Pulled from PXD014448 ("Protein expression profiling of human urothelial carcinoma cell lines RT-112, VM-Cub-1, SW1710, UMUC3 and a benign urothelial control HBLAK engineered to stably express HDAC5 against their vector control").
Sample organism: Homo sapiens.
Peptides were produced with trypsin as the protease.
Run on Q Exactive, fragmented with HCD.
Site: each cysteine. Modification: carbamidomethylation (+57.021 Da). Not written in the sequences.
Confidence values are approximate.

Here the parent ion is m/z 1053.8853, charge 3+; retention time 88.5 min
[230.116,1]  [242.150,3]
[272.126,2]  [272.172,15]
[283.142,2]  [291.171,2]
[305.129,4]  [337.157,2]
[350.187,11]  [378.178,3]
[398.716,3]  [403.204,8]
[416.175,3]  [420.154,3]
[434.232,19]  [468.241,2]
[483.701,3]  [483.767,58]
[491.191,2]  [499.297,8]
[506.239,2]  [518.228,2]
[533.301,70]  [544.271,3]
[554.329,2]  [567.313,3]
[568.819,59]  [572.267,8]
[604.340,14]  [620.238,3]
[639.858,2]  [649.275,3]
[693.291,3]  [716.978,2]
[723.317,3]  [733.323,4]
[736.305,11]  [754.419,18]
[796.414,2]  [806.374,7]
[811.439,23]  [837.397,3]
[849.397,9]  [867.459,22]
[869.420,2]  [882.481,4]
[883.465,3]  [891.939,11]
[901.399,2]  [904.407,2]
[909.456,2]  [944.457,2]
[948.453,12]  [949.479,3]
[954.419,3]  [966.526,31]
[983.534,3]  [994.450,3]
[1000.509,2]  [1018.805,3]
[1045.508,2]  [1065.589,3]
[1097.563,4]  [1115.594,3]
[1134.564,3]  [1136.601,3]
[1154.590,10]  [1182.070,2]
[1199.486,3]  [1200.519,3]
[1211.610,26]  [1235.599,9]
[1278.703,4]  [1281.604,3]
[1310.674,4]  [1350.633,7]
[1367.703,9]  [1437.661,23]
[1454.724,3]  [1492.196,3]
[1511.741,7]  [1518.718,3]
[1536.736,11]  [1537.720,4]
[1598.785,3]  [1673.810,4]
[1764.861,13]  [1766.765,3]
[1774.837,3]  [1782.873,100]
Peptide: (+42.01)-AASKPVEAAVVAAAVPSSGSGVGGGGTAGPGTGGLPR
Estimated confidence: high
Mods: acetylation on the N-terminus
Chemical formula: C134H223N41O47
Monoisotopic mass: 3158.6320 Da
Precursor error: +0.7 ppm
Explained intensity: 71%
Bonds covered: 23 of 36
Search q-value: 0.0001
Protein match: Mitochondrial import receptor subunit TOM70 (TOMM70, O94826)
Residues the ladder does not order: A1-S3, K4-A8, P16-S17, P30-T32, G33-L35, P36-R37
Fragment annotation: 1782.87 is y22+, 533.30 is b11++, 568.82 is b12++, 483.77 is b10++, 966.53 is b10+, 1211.61 is y15+, 811.44 is y9+, 867.46 is b9+, 434.23 is b9++, 754.42 is y8+, 272.17 is y2+, 604.34 is b13++, 1764.86 is y22-H2O+, 891.94 is y22++, 1154.59 is y14+, 1367.70 is y17+, 499.30 is y5+, 1511.74 is y19+, 1278.70 is b14+, 882.48 is y10+, 1310.67 is y16+, 1097.56 is y13+, 1454.72 is y18+, 983.53 is y11+, 567.31 is internal-PVEAAV, 416.18 is internal-PSSGS, 1598.79 is y20+, 398.72 is b8++, 242.15 is internal-AAV, 1065.59 is b11+, 283.14 is internal-AGPG, 796.41 is b8+, 272.13 is b3+, 639.86 is b14++, 230.12 is internal-GTA